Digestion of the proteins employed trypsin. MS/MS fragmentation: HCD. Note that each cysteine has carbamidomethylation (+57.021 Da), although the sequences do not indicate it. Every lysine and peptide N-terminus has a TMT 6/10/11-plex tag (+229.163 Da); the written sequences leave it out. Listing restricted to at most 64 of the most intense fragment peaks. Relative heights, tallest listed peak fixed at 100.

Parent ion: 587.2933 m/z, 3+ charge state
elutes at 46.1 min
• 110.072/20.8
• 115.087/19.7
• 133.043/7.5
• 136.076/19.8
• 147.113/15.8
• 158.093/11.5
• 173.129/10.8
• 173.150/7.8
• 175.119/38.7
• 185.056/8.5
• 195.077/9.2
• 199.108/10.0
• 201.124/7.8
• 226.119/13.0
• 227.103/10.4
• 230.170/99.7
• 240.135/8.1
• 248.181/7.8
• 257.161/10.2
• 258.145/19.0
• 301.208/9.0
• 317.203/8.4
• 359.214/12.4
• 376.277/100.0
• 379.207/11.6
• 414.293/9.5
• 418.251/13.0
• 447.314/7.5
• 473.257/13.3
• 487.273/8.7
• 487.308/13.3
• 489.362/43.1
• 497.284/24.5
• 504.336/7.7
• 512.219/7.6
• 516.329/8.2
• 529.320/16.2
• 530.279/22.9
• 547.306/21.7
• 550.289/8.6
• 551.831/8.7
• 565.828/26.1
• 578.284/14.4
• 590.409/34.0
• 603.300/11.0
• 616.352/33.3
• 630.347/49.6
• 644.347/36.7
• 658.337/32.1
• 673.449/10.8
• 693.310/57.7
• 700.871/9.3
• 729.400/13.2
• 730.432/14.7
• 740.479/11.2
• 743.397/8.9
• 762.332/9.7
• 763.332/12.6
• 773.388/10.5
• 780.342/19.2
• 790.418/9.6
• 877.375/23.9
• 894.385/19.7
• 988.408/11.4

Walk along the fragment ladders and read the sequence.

A precursor at m/z 587.2933 with charge 3+ means a neutral mass of 1758.858 Da.

Starting from water plus a proton (19.018), the y series reads from the C-terminus:
y1 376.277: +357.259 = K(+229.16)
y2 489.362: +113.085 = L/I
y3 590.409: +101.047 = T
Going from the last y ion to the whole peptide (MH+): 1169.46 = an open gap

The b series goes from the N-terminus, and its starting value is a proton (1.007):
b1 317.203: +316.196 = S with the terminal +229.16
b2 418.251: +101.048 = T
b3 578.284: +160.033 = C(+57.02)
b4 693.310: +115.026 = D
b5 780.342: +87.032 = S
b6 894.385: +114.043 = N

b 894.385 plus y 590.409 differs from the neutral mass plus two protons by 276.08 = a gap that fits E + M(+15.99) (order open)

So far the sequence reads STCDSN(276.08 Da)TLK, with masses in place of the unread parts. I and L are not distinguished.

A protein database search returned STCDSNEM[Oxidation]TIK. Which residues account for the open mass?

276.08 Da is EM[Oxidation], whose residues add up to 276.078.
Total: 1758.853 Da calculated, 1758.858 Da from the precursor.

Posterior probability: 99%
Peak labels:
| m/z | ion |
|---|---|
| 133.043 | immonium C(cam) |
| 230.170 | cleaved tag |
| 317.203 | b1 |
| 376.277 | y1 |
| 418.251 | b2 |
| 489.362 | y2 |
| 550.289 | a3 |
| 578.284 | b3 |
| 590.409 | y3 |
| 673.449 | y4-CH4SO |
| 693.310 | b4 |
| 762.332 | b5-H2O |
| 780.342 | b5 |
| 894.385 | b6 |